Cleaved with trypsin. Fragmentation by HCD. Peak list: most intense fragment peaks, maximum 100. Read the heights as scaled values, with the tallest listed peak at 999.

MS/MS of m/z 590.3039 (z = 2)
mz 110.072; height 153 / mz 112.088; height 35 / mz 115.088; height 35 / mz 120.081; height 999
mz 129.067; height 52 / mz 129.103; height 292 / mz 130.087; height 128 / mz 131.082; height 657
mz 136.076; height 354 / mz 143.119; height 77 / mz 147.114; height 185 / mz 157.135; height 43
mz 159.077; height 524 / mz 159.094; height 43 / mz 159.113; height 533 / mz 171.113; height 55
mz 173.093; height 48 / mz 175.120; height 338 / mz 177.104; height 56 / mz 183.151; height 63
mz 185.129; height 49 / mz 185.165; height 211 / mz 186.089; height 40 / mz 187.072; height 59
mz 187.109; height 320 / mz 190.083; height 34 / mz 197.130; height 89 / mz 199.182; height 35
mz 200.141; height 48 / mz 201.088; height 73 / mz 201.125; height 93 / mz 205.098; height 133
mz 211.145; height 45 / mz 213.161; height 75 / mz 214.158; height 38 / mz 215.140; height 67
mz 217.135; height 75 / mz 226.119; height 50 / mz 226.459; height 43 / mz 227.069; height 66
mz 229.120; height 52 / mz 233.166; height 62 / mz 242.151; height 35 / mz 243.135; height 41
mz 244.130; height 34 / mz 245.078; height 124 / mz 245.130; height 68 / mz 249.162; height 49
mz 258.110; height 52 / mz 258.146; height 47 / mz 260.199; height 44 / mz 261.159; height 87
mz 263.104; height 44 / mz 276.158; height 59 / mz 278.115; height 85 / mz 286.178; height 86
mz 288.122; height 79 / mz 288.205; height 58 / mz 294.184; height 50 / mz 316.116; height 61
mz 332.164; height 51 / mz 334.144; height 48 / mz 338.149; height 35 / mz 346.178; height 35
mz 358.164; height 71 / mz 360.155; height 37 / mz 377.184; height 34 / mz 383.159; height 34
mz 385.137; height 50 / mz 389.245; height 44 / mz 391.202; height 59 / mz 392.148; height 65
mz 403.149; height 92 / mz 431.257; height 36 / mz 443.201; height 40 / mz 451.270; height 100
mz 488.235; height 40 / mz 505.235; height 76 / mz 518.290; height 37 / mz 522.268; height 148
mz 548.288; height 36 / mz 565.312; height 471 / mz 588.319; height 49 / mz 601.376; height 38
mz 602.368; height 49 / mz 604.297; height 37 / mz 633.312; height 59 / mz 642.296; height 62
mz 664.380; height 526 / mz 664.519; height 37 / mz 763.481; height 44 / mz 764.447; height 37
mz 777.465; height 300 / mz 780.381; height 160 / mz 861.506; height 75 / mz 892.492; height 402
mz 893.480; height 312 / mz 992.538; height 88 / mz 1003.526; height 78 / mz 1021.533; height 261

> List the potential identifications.
SAEDLVNYLR
Reliability: 99%

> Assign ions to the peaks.
a2+ 131.082, y5+ 664.380, b2+ 159.077, y4+ 565.312, y7+ 892.492, imm. Y 136.076, y1+ 175.120, y6+ 777.465, y8+ 1021.533, y3+ 451.270, b4+ 403.149, b3+ 288.122, y8-H2O+ 1003.526, int. EDL 358.164, int. AED 316.116, int. NYL 391.202, y2+ 288.205, b4-H2O+ 385.137, y4-NH3+ 548.288, imm. R-NH3 112.088, int. VNY 377.184

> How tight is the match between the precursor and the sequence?
By calculation the m/z is 590.3039, which means an error of +0.1 ppm.

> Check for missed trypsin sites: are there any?
There are none.

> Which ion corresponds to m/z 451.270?
Assignment for m/z 451.270: y3+, i.e. the last 3 residues (YLR), charge 1+.

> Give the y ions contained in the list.
y1, y2, y3, y4, y5, y6, y7 and y8.